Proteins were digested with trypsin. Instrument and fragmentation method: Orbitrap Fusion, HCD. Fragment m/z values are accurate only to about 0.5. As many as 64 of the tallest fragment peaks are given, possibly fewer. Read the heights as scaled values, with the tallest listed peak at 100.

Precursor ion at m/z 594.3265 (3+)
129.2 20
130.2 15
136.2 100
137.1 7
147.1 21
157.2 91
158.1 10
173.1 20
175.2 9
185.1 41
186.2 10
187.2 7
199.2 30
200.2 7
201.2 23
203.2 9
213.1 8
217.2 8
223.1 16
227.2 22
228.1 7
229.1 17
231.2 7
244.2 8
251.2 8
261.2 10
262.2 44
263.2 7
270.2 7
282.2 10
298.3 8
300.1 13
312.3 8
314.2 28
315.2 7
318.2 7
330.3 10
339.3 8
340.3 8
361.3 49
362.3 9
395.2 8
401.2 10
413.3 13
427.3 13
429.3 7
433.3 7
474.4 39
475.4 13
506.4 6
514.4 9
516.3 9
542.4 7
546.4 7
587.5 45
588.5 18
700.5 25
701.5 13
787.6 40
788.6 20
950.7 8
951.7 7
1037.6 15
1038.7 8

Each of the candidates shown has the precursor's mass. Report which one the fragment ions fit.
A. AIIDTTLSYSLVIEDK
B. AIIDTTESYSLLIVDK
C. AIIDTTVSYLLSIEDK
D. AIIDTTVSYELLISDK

Option B: AIIDTTESYSLLIVDK. Number of matched b and y ions: 6 for A, 13 for B, 6 for C and 8 for D.

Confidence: 0.99
Peak labels: Y immonium (136.2), a2 (157.2), y3 (361.3), y5 (587.5), y2 (262.2), b2 (185.1), y7 (787.6), y4 (474.4), y6 (700.5), y1 (147.1), y1-H2O (129.2), y7 M+1 (788.6), y5 M+1 (588.5), y9 (1037.6), b4 (413.3), y4 M+1 (475.4), y6 M+1 (701.5), y3 M+1 (362.3), b5 (514.4), b4-H2O (395.2), y8 (950.7), b3 (298.3), y2-H2O (244.2), y9 M+1 (1038.7)